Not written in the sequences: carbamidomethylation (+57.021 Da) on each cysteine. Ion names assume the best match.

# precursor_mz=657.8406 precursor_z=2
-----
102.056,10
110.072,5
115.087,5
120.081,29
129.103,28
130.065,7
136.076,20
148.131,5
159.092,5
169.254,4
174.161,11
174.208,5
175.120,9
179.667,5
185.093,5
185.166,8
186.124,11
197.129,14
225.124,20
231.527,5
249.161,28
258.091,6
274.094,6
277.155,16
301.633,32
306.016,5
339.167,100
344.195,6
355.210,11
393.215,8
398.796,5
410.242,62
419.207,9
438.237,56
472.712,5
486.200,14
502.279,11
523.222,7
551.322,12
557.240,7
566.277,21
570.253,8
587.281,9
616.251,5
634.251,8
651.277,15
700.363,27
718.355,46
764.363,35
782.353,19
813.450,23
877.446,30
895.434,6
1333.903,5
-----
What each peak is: 339.167 is b3+, 410.242 is a4+, 438.237 is b4+, 764.363 is y6+, 877.446 is y7+, 129.103 is y1-H2O+, 700.363 is y6-CH4SO+, 813.450 is y7-CH4SO+, 225.124 is b2+, 651.277 is y5+, 197.129 is a2+, 551.322 is b5+, 587.281 is y5-CH4SO+, 634.251 is y5-NH3+, 523.222 is y4+, 344.195 is y3-CH4SO+
Top hit: [Gln->pyro-Glu]-QLNVLIQDNM[Oxidation]K (prob. 0.99)
Calculated monoisotopic mass: 1313.6649 Da
Mass error: +1.3 ppm
Explained intensity: 52%
Backbone bonds with an ion: 6 of 10
Order not fixed by the main ion series: Q1-L2, D8-K11

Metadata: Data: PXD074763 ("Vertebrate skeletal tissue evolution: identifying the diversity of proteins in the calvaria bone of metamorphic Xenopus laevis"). Sample origin: Xenopus laevis. The sample: material: calvaria bone (frontoparietal); time: stage NF60 (metamorphic tadpole). The proteins had been digested by trypsin. Source instrument: Q Exactive HF-X. Fragment m/z values are singly charged equivalents where a charge could be assigned, and as recorded otherwise.